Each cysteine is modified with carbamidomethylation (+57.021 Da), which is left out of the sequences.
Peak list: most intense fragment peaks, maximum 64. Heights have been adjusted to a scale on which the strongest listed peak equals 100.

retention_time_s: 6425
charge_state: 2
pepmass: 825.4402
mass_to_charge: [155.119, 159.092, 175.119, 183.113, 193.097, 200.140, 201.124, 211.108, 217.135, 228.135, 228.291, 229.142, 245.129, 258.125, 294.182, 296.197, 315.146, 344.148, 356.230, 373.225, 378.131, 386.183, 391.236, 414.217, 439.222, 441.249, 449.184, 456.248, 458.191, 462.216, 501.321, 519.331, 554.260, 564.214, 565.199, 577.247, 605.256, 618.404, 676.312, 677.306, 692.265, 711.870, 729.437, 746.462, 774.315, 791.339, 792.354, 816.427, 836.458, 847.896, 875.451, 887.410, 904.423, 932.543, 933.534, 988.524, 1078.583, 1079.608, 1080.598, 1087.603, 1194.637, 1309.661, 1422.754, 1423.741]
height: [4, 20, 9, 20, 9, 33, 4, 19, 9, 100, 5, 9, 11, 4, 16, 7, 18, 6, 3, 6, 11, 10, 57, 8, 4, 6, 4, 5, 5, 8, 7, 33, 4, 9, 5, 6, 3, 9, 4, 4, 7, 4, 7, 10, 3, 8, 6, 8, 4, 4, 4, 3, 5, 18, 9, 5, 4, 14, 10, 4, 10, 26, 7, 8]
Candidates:
#1 LNIDDFWQVKPFK (confidence 0.99)
Modifications: none
Molecular formula: C80H116N18O20
Calculated mass: 1648.8613 Da
Precursor error: +2.7 ppm
Bonds covered: 10 of 12
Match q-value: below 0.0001
Protein: CHK kinase-like domain-containing protein (101744771, A0A8R2DNN7)
Protein positions: 396-408
Neutral mass: 1648.866 Da
Fragment annotation: 159.092 imm(W); 200.140 a2; 211.108 b2-NH3; 217.135 int PF-CO; 228.135 b2; 245.129 int PF; 294.182 y2; 315.146 int WQ; 344.148 int IDD; 356.230 int QVK; 373.225 y3-H2O; 378.131 int DDF; 391.236 y3; 414.217 int WQV; 439.222 b4-NH3; 449.184 int DFW; 456.248 b4; 458.191 int NIDD; 462.216 int FWQ; 501.321 y4-H2O; 519.331 y4; 564.214 int DDFW; 577.247 int DFWQ; 618.404 y5; 729.437 y6-NH3; 746.462 y6; 904.423 b7; 932.543 y7; 1079.608 y8; 1194.637 y9; 1309.661 y10; 1422.754 y11

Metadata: Organism: Bombyx mori. The peptides result from digestion with trypsin. Measured on Orbitrap Exploris 480 (HCD).